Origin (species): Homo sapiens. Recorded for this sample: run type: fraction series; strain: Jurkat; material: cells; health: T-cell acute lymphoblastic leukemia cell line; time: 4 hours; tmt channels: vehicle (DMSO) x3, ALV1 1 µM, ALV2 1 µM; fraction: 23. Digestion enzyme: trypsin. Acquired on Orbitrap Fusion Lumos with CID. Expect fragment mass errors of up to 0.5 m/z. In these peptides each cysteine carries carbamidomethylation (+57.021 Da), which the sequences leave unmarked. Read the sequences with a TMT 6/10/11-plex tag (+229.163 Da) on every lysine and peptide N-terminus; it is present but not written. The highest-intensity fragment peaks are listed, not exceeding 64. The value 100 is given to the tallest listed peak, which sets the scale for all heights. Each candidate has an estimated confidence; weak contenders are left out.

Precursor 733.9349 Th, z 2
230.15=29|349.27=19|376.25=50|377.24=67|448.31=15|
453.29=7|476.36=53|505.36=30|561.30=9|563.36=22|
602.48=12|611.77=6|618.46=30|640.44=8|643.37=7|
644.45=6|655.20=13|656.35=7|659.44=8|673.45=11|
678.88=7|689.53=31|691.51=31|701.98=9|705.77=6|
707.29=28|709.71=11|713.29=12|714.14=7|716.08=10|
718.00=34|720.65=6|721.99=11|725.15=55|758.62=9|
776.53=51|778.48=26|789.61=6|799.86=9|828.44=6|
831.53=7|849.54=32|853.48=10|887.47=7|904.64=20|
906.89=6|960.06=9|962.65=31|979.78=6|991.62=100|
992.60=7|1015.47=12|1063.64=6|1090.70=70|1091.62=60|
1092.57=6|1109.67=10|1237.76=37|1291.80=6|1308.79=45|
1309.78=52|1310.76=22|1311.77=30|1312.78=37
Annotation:
y7: 991.62
y8: 1090.70
b1: 377.24
precursor-18(2+): 725.15
b2: 476.36
y5: 776.53
y1: 376.25
b6: 849.54
b4: 691.51
b7: 962.65
y4: 689.53
y3: 618.46
y2: 505.36
b5: 778.48
b3: 563.36
y6: 904.64
a1: 349.27
a2: 448.31
b4-18: 673.45
y6-17: 887.47
y7 isotope: 992.60
b6-18: 831.53
a8: 1063.64
Call: FVSQSALEK (prob. 99%)
Modified residues: only the fixed ones; Error: +0.4 ppm; Share of listed intensity explained: 55%; Cleavages seen: 8 of 8; Source protein: Bifunctional glutamate/proline--tRNA ligase (EPRS1, P07814); Taxon: Homo sapiens; Order taken from the database: none